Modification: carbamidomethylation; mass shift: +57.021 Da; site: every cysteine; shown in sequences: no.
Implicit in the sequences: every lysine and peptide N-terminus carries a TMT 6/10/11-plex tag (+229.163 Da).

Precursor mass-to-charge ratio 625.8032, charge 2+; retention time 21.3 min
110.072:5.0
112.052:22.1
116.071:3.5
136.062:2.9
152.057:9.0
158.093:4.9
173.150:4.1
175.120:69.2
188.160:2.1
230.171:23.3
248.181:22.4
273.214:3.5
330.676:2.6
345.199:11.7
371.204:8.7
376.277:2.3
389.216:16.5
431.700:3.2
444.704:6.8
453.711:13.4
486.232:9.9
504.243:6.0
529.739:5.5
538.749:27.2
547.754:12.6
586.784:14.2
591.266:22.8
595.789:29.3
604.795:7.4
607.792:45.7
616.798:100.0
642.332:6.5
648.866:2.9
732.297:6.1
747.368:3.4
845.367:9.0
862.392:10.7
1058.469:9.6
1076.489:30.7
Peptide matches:
1) DMDRDVDR (good, 95%)
Elemental formula: C46[13C]4H84N15[15N]O19S; Monoisotopic mass: 1249.5924 Da; Precursor mass error: -0.4 ppm; Residues whose order the peaks leave open: M2-D3, V6-D7
Assignments: 175.120 = y1, 389.216 = y3, 504.243 = y4, 330.676 = y5^2, 453.711 = y7^2, 345.199 = b1, 591.266 = b3, 747.368 = b4, 862.392 = b5, 431.700 = b5^2, 1076.489 = b7, 538.749 = b7^2, 158.093 = y1-NH3, 371.204 = y3-H2O, 486.232 = y4-H2O, 642.332 = y5-H2O, 444.704 = y7-H2O^2, 845.367 = b5-NH3, 529.739 = b7-H2O^2, 616.798 = prec-H2O^2, 230.171 = whole tag

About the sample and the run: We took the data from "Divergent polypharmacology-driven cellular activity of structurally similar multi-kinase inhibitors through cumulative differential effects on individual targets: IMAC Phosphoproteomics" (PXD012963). organism=Homo sapiens. The study compares two structurally related multi-kinase inhibitors, foretinib and cabozantinib, in lung cancer cells to explain their different anticancer activity. This dataset holds IMAC phosphoproteomics of H1155 cells treated with either drug or DMSO in duplicate, with all six samples combined in one TMT 6-plex pool and split into fractions. Sample details: strain: NCI-H1155; material: cells; health: lung cancer cell line; dose: 1 µM; time: 3 h; extract: IMAC phosphopeptide enrichment; tmt channels: DMSO vehicle, foretinib, cabozantinib (duplicates each). Proteins were digested with trypsin. The peptides were measured on Q Exactive.